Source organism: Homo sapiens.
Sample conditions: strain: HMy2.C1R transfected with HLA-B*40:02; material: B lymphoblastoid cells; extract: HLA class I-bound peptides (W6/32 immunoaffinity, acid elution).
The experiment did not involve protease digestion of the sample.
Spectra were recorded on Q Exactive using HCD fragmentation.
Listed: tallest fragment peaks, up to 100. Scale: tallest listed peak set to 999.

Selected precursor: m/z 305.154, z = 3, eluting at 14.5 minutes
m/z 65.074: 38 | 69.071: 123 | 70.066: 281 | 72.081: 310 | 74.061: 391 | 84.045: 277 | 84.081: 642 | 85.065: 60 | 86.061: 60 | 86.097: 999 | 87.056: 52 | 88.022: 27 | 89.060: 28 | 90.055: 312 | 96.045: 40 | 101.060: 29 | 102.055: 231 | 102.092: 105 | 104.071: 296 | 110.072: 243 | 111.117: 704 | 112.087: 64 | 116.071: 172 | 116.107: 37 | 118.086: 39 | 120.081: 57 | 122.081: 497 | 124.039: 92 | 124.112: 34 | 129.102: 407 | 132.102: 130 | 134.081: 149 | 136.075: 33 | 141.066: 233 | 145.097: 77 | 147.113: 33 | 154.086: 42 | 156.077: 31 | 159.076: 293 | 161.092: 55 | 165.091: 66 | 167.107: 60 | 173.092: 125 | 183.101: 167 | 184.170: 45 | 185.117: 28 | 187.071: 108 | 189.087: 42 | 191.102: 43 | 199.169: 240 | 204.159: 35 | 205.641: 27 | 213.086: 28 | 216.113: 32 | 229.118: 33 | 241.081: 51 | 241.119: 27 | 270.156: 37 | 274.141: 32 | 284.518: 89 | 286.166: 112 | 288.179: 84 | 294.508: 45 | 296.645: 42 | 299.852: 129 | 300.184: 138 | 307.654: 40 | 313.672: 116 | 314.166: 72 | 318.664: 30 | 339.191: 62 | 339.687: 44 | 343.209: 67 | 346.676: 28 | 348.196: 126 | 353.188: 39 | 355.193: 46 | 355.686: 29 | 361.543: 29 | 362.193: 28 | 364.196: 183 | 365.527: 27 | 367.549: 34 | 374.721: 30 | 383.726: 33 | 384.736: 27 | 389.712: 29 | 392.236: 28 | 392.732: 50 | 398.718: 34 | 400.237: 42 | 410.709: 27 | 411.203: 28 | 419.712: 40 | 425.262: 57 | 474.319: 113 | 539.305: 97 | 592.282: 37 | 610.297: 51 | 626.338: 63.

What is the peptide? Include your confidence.
GETSNHRL (fairly high)

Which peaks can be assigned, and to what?
132.102: y1
425.262: y3
539.305: y4
270.156: y4++
626.338: y5
313.672: y5++
364.196: y6++
187.071: b2
355.193: y6-H2O++
355.686: y6-NH3++
419.712: y7-H2O++
159.076: a2
74.061: immonium T
84.045: immonium E-H2O
86.097: immonium L/I
87.056: immonium N
102.055: immonium E
110.072: immonium H
112.087: immonium R-NH3

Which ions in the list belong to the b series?
b2.